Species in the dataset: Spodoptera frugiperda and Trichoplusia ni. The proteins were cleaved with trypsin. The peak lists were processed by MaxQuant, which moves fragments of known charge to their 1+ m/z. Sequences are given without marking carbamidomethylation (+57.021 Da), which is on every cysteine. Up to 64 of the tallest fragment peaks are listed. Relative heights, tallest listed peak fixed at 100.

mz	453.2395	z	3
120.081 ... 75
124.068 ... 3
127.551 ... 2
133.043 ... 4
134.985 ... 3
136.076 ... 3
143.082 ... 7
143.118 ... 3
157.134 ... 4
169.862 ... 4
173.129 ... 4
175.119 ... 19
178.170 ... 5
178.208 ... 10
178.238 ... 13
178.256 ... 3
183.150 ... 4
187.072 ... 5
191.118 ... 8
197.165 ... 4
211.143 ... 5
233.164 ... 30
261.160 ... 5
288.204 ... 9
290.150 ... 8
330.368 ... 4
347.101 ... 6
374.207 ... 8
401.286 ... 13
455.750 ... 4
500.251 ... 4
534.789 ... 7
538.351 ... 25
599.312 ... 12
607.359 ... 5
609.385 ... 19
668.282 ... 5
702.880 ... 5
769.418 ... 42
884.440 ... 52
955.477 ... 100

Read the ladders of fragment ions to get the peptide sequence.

Neutral mass 1356.697 Da (precursor m/z 453.2395, 3+).

The y-ion series, read from the C-terminus, with a start of 19.018 (water plus a proton):
y1 175.119: +156.101 = R
y2 288.204: +113.085 = L/I
y3 401.286: +113.082 = L/I
y4 538.351: +137.065 = H
y5 609.385: +71.034 = A
y6 769.418: +160.033 = C(+57.02)
y7 884.440: +115.022 = D
y8 955.477: +71.037 = A
Delta (MH+ - last y): 402.23 = residues not identified by this step

Beginning at a proton (1.007), read the b ions from the N-terminus:
b2 143.082: +142.075 = perhaps A + A
b3 290.150: +147.068 = F

Between the cleavages of b 290.150 and y 955.477, by the precursor mass: 113.08 = L/I

These singly charged ions give only part of the sequence: {142.075}FLADCAHLLR. L = Leu or Ile.

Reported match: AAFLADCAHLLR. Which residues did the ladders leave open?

Gap 142.075 -> AA (142.074)
The whole peptide comes to 1356.697 Da, against 1356.697 measured.

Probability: 0.99
Peak annotations:
175.12 y1
288.20 y2
401.29 y3
538.35 y4
609.39 y5
769.42 y6
884.44 y7
955.48 y8
534.79 y9++
143.08 b2
290.15 b3
261.16 y4-NH3++
599.31 y10-H2O++
187.07 int. AD
347.10 int. ADC
120.08 imm. F
133.04 imm. C(cam)